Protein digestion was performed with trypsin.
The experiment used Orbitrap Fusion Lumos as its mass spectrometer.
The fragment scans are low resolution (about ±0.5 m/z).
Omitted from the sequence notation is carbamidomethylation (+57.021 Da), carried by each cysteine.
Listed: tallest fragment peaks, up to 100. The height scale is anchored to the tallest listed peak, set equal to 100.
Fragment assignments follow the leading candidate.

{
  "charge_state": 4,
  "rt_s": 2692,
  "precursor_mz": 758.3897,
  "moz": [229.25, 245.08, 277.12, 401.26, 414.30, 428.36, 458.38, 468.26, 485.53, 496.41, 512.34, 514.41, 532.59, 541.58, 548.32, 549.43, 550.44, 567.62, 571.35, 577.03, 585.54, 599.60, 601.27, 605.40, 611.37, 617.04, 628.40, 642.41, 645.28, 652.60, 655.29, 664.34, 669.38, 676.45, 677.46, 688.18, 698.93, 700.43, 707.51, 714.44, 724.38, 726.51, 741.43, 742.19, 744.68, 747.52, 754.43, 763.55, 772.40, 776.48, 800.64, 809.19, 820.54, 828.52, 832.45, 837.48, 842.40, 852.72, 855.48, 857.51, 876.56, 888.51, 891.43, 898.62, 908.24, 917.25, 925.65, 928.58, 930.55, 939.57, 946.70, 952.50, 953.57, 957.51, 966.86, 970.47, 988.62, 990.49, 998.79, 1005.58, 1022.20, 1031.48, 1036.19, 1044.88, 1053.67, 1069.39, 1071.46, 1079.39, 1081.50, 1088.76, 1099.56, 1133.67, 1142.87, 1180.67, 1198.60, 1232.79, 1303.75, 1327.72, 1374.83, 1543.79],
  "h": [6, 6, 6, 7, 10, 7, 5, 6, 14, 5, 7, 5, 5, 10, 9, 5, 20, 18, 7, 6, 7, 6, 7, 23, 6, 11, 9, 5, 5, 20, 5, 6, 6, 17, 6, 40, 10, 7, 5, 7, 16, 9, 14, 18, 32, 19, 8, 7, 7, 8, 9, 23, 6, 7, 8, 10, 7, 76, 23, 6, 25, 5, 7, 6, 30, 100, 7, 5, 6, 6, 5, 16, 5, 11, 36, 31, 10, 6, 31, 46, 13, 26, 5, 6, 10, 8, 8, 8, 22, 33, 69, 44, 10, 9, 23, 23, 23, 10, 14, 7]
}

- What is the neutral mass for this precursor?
  Multiplying (m/z − 1.00728) by 4 gives a neutral mass of 3029.530 Da.

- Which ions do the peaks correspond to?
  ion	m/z
y3+	401.26
y4+	548.32
y5+	605.40
y6+	676.45
y7+	747.52
y8+	876.56
y9+	1005.58
y10+	1133.67
y10++	567.62
y11+	1232.79
y11++	617.04
y12+	1303.75
y12++	652.60
y13+	1374.83
y13++	688.18
y14++	744.68
y15++	809.19
y16++	852.72
y17++	917.25
y18++	966.86
y19++	1031.48
y20++	1088.76
b2+	245.08
b4+	514.41
b5+	628.40
b7+	855.48
b7++	428.36
b8+	970.47
b9+	1099.56
b9++	550.44
b10+	1198.60
b11+	1327.72
b11++	664.34
b13+	1543.79
b13++	772.40
b20++	1142.87
y9-NH3+	988.62
y17-H2O++	908.24
y18-H2O++	957.51
y19-H2O++	1022.20
b6-H2O+	724.38
b7-H2O+	837.48
b8-H2O+	952.50
b9-H2O+	1081.50
b10-H2O+	1180.67
y6+ isotope	677.46

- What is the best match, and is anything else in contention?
  EDLRNNLDEVESELAAVKEEAAGFLLR, probability 99%